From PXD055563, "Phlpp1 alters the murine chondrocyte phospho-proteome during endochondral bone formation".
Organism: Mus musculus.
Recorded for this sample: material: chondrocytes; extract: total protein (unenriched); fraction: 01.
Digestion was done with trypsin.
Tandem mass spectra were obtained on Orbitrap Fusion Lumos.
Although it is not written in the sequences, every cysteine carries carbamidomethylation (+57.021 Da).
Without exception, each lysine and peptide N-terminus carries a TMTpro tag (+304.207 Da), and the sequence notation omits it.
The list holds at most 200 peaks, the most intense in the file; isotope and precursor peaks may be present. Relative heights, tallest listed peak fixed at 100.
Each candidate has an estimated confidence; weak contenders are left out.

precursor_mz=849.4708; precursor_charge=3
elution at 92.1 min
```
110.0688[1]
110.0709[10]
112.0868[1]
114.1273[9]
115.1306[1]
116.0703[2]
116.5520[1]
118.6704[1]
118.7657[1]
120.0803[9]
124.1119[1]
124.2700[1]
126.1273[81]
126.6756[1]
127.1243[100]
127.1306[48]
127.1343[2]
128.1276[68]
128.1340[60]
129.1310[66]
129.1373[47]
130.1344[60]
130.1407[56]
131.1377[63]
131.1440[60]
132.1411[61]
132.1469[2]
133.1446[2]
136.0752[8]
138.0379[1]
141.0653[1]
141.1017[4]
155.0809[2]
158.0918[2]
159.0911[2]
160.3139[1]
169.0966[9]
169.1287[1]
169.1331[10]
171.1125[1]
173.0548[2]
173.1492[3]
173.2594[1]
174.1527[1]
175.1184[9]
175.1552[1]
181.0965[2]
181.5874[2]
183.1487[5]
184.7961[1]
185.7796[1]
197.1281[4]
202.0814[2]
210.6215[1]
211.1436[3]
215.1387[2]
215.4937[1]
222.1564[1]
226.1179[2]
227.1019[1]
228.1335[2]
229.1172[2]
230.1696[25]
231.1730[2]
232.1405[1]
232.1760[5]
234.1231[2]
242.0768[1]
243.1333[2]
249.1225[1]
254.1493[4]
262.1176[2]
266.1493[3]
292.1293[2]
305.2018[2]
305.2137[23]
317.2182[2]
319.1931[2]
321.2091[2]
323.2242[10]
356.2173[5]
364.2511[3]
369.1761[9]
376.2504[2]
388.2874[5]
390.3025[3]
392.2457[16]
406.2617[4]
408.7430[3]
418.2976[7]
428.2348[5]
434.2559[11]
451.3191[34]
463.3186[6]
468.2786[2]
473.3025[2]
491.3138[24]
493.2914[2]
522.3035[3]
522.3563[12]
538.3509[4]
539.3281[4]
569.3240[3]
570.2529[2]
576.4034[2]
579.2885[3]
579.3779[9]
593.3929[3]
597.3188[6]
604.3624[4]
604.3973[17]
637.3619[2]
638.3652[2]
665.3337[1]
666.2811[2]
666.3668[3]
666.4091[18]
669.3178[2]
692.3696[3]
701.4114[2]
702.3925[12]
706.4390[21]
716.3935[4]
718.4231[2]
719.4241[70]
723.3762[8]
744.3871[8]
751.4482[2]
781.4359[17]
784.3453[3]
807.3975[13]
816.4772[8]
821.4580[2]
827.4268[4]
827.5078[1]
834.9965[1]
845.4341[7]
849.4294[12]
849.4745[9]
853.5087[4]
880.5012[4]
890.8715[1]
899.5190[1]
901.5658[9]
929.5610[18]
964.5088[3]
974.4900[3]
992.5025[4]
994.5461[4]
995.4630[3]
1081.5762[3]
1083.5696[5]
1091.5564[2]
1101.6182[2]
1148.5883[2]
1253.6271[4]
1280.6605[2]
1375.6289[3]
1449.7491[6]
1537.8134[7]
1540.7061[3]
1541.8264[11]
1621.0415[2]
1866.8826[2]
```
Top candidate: SVIDPIPAPVGDSNVDSGAK
How sure: near certain, 99%
Molecular formula: C99[13C]14H186N24[15N]4O37 | Precursor error: +0.8 ppm | Intensity explained: 71% | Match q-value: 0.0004 | Protein's organism: Mus musculus | Observed mass: 2545.391 Da
Assignments: 126.1273 is tag reporter | 127.1243 is tag reporter | 127.1306 is tag reporter | 127.1343 is tag reporter | 128.1276 is tag reporter | 128.1340 is tag reporter | 129.1310 is tag reporter | 129.1373 is tag reporter | 130.1344 is tag reporter | 130.1407 is tag reporter | 131.1377 is tag reporter | 131.1440 is tag reporter | 132.1411 is tag reporter | 132.1469 is tag reporter | 133.1446 is tag reporter | 254.1493 is int. PVG | 266.1493 is int. PAP | 305.2137 is cleaved tag | 364.2511 is a1+ | 369.1761 is int. PVGD | 392.2457 is b1+ | 451.3191 is y1+ | 463.3186 is a2+ | 473.3025 is b2-H2O+ | 491.3138 is b2+ | 522.3563 is y2+ | 570.2529 is int. PVGDSN | 576.4034 is a3+ | 579.3779 is y3+ | 604.3973 is b3+ | 666.4091 is y4+ | 701.4114 is b4-H2O+ | 719.4241 is b4+ | 781.4359 is y5+ | 816.4772 is b5+ | 880.5012 is y6+ | 901.5658 is a6+ | 929.5610 is b6+ | 994.5461 is y7+ | 1081.5762 is y8+ | 1253.6271 is y10+ | 1449.7491 is y12+
Another precursor seems to contribute: EYFTFPASK, 2+, precursor 849.47. Ions: 538.3509 is y2+ | 597.3188 is b2+ | 706.4390 is y4+ | 744.3871 is b3+ | 845.4341 is b4+ | 853.5087 is y5+ | 992.5025 is b5+ | 1101.6182 is y7+